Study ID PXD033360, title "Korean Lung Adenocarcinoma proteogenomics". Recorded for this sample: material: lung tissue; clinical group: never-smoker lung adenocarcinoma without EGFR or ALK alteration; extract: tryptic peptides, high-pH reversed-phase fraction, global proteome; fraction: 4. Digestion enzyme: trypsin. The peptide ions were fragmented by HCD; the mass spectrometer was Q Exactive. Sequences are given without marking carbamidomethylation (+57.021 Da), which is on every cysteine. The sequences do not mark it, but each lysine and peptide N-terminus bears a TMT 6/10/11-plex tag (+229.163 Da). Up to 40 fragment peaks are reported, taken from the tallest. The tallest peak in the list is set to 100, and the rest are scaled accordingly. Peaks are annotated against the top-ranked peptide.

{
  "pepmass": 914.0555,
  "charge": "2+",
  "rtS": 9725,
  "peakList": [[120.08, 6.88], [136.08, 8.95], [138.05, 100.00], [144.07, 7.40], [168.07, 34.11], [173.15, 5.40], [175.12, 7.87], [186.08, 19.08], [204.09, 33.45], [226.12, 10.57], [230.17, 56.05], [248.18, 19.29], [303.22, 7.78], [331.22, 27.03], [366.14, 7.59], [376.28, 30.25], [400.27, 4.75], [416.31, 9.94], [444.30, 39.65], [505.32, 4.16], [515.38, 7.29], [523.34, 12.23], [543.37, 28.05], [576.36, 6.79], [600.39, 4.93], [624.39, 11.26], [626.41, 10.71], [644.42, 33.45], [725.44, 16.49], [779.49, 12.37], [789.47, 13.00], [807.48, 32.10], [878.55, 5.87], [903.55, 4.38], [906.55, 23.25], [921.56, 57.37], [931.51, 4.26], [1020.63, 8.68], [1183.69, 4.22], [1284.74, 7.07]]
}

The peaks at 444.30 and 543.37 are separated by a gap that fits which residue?
The distance between the peaks is 99.07, which fits the residue mass of valine (V), 99.07.

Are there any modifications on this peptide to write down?
No reportable modification.

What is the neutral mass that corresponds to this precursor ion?
Evaluating 2 × (m/z − 1.00728) gives 1826.096 Da.

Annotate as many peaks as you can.
376.28: y1, 523.34: y2, 624.39: y3, 725.44: y4, 921.56: y6, 1020.63: y7, 1183.69: y8, 1284.74: y9, 331.22: b1, 444.30: b2, 543.37: b3, 644.42: b4, 807.48: b5, 906.55: b6, 903.55: y6-H2O, 626.41: b4-H2O, 789.47: b5-H2O, 303.22: a1, 416.31: a2, 515.38: a3, 779.49: a5, 878.55: a6, 120.08: Imm-F, 136.08: Imm-Y, 230.17: intact tag

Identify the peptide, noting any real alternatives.
TLVTYVPVTTFK
ID confidence: near certain

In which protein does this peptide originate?
Large ribosomal subunit protein eL31 (RPL31, P62899), residues 104 to 115.

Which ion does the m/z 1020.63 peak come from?
The identity of the m/z 1020.63 peak is y7: the last 7 residues (VPVTTFK), charge 1+.

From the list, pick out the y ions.
y1, y2, y3, y4, y6, y7, y8 and y9.